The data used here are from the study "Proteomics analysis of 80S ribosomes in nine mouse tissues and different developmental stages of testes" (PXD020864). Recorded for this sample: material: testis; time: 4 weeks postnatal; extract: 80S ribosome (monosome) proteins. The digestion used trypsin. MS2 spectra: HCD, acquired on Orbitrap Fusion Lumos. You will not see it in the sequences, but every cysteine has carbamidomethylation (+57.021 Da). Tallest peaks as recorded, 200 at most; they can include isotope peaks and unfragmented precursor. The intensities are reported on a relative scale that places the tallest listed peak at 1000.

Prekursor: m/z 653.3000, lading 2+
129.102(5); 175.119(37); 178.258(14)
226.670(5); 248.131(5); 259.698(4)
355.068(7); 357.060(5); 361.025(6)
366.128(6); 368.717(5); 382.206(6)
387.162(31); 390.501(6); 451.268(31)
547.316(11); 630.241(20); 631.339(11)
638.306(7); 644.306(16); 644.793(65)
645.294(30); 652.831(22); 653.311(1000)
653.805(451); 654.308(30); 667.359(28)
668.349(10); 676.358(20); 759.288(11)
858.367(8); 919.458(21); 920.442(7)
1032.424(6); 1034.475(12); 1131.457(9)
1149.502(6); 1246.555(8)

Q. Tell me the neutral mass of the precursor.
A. 1304.585 Da, which is the difference m/z − 1.00728 multiplied by 2.

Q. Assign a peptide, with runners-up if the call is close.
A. RDDQDEVSSVR - 0.90

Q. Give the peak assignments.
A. y1 175.119, b3 387.162, y5 547.316, b5 630.241, parent-H2O++ 644.306, parent-NH3++ 644.793, parent-NH3++ iso1 645.294, y6 676.358, b6 759.288, b7 858.367, y8 919.458, b9 1032.424, y9 1034.475, y10 1149.502